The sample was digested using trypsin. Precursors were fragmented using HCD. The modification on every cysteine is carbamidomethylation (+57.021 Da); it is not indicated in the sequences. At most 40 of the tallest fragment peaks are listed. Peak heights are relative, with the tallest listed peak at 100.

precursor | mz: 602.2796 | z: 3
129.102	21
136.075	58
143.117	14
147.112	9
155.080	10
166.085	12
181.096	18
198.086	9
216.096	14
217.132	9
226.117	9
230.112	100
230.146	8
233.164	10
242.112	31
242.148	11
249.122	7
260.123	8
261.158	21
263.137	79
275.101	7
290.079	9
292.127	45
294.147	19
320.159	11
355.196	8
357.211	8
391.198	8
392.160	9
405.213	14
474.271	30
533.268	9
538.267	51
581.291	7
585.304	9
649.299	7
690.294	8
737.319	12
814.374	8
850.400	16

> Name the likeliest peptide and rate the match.
YQLQSQENFEPFM(+15.99)K
ID confidence: near certain, 99%

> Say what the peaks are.
y1-H2O	129.102
imm Y	136.075
y1	147.112
b2-NH3	275.101
b2	292.127
y2	294.147
internal PFM(+15.99)	392.160
b3	405.213
y4-CH4SO	474.271
b4	533.268
y4	538.267
y5-H2O	649.299
y6	814.374

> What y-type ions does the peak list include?
y1, y2, y4 and y6.